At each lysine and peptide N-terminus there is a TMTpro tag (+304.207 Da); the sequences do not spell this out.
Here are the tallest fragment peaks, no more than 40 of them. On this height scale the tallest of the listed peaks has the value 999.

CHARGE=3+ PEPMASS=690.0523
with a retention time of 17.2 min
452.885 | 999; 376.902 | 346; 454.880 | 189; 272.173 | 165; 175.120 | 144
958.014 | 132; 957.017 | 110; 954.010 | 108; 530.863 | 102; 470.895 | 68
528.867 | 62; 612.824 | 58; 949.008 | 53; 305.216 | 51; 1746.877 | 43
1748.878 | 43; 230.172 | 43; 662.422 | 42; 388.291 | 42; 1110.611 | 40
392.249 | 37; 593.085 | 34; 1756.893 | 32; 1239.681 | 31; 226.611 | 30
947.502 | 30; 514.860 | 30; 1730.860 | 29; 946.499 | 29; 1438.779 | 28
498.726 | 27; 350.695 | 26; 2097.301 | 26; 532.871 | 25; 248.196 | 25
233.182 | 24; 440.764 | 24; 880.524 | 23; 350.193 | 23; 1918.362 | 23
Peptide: SHTSIQTEGKTDR - 90%
Mods: only the fixed ones
Calculated mass: 2067.1206 Da
Error: +7.0 ppm
Share of listed intensity explained: 11%
Backbone bonds with an ion: 5 of 12
Protein's organism: Mus musculus
Neutral mass: 2067.135 Da
Order taken from the database: H2-T3, S4-Q6, T7-E8, G9-D12
Annotated peaks: {"175.120": "y1", "305.216": "intact tag", "350.193": "b4-H2O++", "392.249": "b1", "440.764": "y5++", "880.524": "y5", "1110.611": "y7", "1438.779": "y10"}

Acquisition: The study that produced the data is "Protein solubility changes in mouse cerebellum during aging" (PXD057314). Organism(s): Mus musculus. Sample details: run type: fraction series; material: cerebellum; fraction: 64. Digested with trypsin. Data were collected with HCD fragmentation on Orbitrap Exploris 480.